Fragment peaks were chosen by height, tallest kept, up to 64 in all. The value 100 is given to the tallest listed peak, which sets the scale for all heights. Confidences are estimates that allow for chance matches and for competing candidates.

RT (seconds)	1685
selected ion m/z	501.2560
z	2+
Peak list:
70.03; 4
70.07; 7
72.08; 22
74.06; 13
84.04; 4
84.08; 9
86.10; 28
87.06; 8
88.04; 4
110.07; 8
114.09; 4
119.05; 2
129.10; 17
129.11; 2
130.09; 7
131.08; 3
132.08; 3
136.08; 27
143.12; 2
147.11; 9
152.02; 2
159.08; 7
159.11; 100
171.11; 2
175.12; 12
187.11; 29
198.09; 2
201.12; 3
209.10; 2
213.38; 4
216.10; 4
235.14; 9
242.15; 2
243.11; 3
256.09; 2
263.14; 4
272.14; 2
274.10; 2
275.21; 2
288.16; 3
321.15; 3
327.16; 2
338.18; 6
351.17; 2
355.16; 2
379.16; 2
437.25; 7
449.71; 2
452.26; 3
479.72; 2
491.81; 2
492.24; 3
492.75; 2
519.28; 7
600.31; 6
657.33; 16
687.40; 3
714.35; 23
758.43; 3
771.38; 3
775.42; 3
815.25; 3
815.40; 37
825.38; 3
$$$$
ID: SVTGGYVYR (99%)
PTMs: none
Calculated monoisotopic mass: 1000.4978 Da
Precursor mass error: -0.3 ppm
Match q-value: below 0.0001
Observed mass: 1000.497 Da
Matched peaks:
m/z 175.12: y1
m/z 338.18: y2
m/z 437.25: y3
m/z 600.31: y4
m/z 657.33: y5
m/z 714.35: y6
m/z 815.40: y7
m/z 187.11: b2
m/z 288.16: b3
m/z 321.15: y2-NH3
m/z 327.16: b4-H2O
m/z 159.11: a2
m/z 492.24: p-H2O(2+)
m/z 131.08: int TG-CO
m/z 159.08: int TG
m/z 198.09: int TGG-H2O
m/z 201.12: int VT
m/z 216.10: int TGG
m/z 235.14: int YV-CO
m/z 263.14: int YV
m/z 379.16: int TGGY
m/z 72.08: immonium V
m/z 74.06: immonium T
m/z 129.11: immonium R
m/z 136.08: immonium Y

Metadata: Sampled organism(s): Maribacter sp. MAR_2009_72. Recorded for this sample: strain: MAR_2009_72 (DSM 29384); material: cells; medium: HaHa_100V with 0.3 g/L casamino acids; treatment: galactose; dose: 2 g/L; time: harvest at OD600 0.25. Protein digestion was performed with trypsin. Instrument: Q Exactive HF (fragmentation by HCD).